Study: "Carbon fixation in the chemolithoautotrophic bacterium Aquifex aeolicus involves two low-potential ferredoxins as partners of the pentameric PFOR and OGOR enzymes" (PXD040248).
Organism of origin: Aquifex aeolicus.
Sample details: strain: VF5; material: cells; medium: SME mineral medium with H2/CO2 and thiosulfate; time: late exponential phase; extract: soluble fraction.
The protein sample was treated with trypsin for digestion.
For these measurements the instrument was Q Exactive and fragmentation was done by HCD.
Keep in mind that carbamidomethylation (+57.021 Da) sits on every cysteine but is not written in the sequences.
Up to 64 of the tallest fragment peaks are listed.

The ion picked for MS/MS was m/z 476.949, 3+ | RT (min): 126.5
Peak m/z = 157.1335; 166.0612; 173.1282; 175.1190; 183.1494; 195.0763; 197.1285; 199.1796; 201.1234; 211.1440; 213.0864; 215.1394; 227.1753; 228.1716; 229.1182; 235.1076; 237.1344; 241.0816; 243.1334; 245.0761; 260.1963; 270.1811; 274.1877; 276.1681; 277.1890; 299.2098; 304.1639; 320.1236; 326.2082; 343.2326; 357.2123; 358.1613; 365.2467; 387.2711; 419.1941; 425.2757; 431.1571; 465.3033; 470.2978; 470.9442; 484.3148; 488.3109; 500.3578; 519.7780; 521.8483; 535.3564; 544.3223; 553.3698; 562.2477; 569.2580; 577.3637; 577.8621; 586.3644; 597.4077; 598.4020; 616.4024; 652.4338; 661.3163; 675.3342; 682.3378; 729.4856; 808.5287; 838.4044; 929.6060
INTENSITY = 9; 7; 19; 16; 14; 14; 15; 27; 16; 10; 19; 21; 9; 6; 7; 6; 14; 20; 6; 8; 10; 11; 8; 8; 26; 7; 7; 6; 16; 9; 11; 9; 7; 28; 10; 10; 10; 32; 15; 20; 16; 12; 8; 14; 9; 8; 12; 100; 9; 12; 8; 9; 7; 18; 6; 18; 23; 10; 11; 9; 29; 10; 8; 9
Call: QEEISILKDILK
Match confidence: 99%
Modifications: none; Molecular formula: C64H113N15O21; Explained intensity: 29%; Cleavages seen: 7 of 11; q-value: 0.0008; Protein's organism: Aquifex aeolicus; Measured neutral mass: 1427.825 Da
Assignments:
b2-NH3 241.0816
y2 260.1963
int. LKD 357.2123
y6^2+ 365.2467
y8^2+ 465.3033
y4-H2O 470.2978
parent-H2O^3+ 470.9442
y4 488.3109
b9-H2O^2+ 519.7780
y9^2+ 521.8483
b5-H2O 569.2580
y10-H2O^2+ 577.3637
y10-NH3^2+ 577.8621
y10^2+ 586.3644
y5-H2O 598.4020
y5 616.4024
b6-H2O 682.3378
y6 729.4856
y8 929.6060